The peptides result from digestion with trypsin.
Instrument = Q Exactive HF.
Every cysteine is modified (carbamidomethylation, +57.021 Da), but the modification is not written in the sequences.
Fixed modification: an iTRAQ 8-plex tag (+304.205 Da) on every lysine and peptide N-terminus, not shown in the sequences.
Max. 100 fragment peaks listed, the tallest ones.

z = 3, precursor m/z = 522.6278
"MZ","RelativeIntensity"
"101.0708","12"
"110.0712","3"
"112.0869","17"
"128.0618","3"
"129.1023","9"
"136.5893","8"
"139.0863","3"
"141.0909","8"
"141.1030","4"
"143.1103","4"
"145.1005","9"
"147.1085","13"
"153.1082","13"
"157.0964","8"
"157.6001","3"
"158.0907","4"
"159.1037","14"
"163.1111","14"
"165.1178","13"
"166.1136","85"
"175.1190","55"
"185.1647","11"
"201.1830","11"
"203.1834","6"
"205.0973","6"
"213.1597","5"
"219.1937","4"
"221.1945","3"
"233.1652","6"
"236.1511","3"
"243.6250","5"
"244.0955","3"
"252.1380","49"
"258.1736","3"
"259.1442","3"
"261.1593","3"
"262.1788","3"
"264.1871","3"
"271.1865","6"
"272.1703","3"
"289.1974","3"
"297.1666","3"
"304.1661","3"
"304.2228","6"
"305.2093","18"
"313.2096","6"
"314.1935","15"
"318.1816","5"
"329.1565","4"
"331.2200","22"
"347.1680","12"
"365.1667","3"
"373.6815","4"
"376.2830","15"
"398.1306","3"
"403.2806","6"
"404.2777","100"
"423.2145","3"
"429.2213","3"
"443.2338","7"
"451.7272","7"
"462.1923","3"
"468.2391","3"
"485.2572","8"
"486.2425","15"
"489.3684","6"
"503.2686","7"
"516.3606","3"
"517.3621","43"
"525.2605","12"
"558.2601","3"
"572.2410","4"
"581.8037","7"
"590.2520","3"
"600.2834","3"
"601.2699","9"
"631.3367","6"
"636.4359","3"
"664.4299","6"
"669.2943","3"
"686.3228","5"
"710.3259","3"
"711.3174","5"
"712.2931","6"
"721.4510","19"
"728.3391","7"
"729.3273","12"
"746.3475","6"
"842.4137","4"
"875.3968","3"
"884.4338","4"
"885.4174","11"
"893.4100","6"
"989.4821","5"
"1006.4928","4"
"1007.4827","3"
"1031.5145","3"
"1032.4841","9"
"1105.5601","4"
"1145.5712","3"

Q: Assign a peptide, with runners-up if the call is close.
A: VIFGVQDGDRR
How sure: 0.99
Alternative assignments: n/a

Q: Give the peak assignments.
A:
- y1, 175.1190
- y2, 331.2200
- y2^2+, 166.1136
- y4, 503.2686
- y4^2+, 252.1380
- y6, 746.3475
- y6^2+, 373.6815
- y7^2+, 423.2145
- y8^2+, 451.7272
- y9^2+, 525.2605
- y10^2+, 581.8037
- b1, 404.2777
- b2, 517.3621
- b3, 664.4299
- b4, 721.4510
- y1-NH3, 158.0907
- y2-H2O, 313.2096
- y2-NH3, 314.1935
- y2-NH3^2+, 157.6001
- y3-NH3, 429.2213
- y4-H2O, 485.2572
- y4-NH3, 486.2425
- y4-NH3^2+, 243.6250
- y5-H2O, 600.2834
- y5-NH3, 601.2699
- y6-H2O, 728.3391
- y6-NH3, 729.3273
- y6-NH3^2+, 365.1667
- y8-H2O, 884.4338
- y8-NH3, 885.4174
- y9-H2O, 1031.5145
- y9-NH3, 1032.4841
- y10-NH3, 1145.5712
- a1, 376.2830
- a2, 489.3684
- a3, 636.4359
- GV-CO internal, 129.1023
- GV internal, 157.0964
- FG internal, 205.0973
- IF-CO internal, 233.1652
- IF internal, 261.1593
- FGV internal, 304.1661
- IFG internal, 318.1816
- GDR internal, 329.1565
- imm. Q, 101.0708
- imm. R-NH3, 112.0869

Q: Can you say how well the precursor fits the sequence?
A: Taking 522.6282 as the calculated m/z, the error equals -0.8 ppm.

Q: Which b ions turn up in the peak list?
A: b1, b2, b3 and b4.

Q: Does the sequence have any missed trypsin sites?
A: 1 found, after R10.